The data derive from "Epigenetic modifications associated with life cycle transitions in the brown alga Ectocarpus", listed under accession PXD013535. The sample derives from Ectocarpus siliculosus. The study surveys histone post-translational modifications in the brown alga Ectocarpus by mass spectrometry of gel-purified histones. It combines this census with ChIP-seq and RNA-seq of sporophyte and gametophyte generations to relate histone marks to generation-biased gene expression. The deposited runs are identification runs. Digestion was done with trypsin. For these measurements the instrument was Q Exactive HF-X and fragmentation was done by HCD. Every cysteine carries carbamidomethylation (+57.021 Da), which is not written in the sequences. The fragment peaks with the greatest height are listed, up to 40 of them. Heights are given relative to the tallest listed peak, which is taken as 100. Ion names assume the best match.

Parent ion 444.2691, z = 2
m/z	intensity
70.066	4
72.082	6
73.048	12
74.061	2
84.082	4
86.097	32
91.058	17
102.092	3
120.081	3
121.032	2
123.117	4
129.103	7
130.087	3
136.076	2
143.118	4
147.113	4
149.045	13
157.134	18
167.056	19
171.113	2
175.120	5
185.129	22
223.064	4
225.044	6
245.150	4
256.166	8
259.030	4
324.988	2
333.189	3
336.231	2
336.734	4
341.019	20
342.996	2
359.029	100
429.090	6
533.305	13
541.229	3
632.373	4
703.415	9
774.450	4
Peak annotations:
86.10 → L/I immonium
185.13 → b2
157.13 → a2
533.31 → y5
703.42 → y7
256.17 → b3
72.08 → V immonium
175.12 → y1
632.37 → y6
774.45 → y8
333.19 → y3
ID: IAAVSIASR (prob. 99%)
Calculated mass: 886.5236 Da; Mass error: +0.0 ppm; Explained intensity: 32%; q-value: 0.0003; Protein match: Cyclic nucleotide-binding domain-containing protein (Esi_0388_0005, D8LM64); Protein positions: 1042-1050; Neutral mass: 886.524 Da; Stretches of unproven order: S5-I6, A7-S8